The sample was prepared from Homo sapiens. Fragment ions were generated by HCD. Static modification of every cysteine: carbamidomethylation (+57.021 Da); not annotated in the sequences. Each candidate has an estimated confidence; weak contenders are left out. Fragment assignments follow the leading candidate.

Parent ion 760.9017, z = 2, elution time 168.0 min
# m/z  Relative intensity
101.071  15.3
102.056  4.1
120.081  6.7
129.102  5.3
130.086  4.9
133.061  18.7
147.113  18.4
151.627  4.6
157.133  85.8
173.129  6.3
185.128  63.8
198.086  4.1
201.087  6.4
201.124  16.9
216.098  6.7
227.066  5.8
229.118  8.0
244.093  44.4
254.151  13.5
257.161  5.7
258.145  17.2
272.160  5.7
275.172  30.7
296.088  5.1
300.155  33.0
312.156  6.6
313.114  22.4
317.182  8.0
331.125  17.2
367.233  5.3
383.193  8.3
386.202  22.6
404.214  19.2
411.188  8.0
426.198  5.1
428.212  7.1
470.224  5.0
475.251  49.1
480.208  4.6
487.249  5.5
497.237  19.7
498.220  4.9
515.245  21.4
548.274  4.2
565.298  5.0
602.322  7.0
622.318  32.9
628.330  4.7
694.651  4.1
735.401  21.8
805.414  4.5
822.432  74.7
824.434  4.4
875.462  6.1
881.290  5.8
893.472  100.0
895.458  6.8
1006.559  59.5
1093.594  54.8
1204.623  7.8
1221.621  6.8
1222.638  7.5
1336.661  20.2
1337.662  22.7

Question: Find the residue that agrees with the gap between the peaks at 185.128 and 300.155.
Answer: A residue mass of 115.027, that of aspartate (D), matches the observed gap of 115.027.

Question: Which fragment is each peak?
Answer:
- 147.113: y1
- 275.172: y2
- 404.214: y3
- 475.251: y4
- 622.318: y5
- 735.401: y6
- 822.432: y7
- 893.472: y8
- 1006.559: y9
- 1093.594: y10
- 1336.661: y12
- 185.128: b2
- 300.155: b3
- 428.212: b4
- 515.245: b5
- 628.330: b6
- 129.102: y1-H2O
- 130.086: y1-NH3
- 257.161: y2-H2O
- 258.145: y2-NH3
- 386.202: y3-H2O
- 805.414: y7-NH3
- 875.462: y8-H2O
- 1204.623: y11-NH3
- 602.322: y11-H2O++
- 411.188: b4-NH3
- 497.237: b5-H2O
- 498.220: b5-NH3
- 157.133: a2
- 272.160: a3
- 487.249: a5
- 173.129: int(SL-CO)
- 198.086: int(QS-H2O)
- 201.087: int(AE)
- 201.124: int(SL)
- 216.098: int(QS)
- 229.118: int(LD)
- 244.093: int(DQ)
- 313.114: int(DQS-H2O)
- 331.125: int(DQS)
- 101.071: Imm-Q
- 102.056: Imm-E
- 120.081: Imm-F
- 1337.662: y12 isotope

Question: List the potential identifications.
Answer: ALDQSLASLFAEQK (99%)

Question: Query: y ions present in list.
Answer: y1, y2, y3, y4, y5, y6, y7, y8, y9, y10 and y12.

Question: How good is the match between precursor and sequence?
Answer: That is an error of +0.4 ppm, since the calculated m/z is 760.9014.

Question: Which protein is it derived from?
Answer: Myb-binding protein 1A (MYBBP1A, Q9BQG0), residues 788 to 801.

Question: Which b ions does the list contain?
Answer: b2, b3, b4, b5 and b6.